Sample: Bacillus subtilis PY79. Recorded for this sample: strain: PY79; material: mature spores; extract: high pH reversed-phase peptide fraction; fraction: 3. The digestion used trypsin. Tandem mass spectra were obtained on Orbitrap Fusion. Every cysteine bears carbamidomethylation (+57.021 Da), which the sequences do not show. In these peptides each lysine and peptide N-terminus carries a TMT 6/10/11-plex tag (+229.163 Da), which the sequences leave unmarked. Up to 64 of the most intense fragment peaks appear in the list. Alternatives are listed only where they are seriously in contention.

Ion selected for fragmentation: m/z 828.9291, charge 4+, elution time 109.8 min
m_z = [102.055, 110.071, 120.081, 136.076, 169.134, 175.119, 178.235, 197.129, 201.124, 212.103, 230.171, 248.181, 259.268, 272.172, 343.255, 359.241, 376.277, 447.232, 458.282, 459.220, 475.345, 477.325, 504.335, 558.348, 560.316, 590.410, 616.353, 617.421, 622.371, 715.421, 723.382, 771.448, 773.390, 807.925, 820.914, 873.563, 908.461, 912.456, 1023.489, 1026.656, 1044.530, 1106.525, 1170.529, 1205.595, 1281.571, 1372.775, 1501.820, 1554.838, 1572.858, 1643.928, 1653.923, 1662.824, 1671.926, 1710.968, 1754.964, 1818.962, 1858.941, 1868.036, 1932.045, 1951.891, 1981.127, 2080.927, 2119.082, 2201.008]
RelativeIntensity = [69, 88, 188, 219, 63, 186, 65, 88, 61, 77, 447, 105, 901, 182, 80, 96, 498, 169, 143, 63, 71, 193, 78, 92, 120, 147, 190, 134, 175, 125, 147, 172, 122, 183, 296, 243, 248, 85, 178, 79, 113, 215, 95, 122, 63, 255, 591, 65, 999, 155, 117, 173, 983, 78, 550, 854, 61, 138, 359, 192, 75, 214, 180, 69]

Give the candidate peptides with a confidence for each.
* IDGEEIKEEAVM[Oxidation]LLVM[Oxidation]NGQYIGTNR, 0.90

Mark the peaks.
1572.858  b10
1671.926  b11
1818.962  b12
1501.820  b9
1754.964  b12-CH4SO
230.171  tag ion
1932.045  b13
1372.775  b8
908.461  y8
136.076  immonium Y
616.353  int KEE
175.119  y1
622.371  b7 2+
447.232  y4
1643.928  a11
723.382  y6
458.282  b2
1868.036  b13-CH4SO
773.390  b5
560.316  y5
1653.923  b11-H2O
343.255  b1
1981.127  b14-CH4SO
102.055  immonium E
1554.838  b10-H2O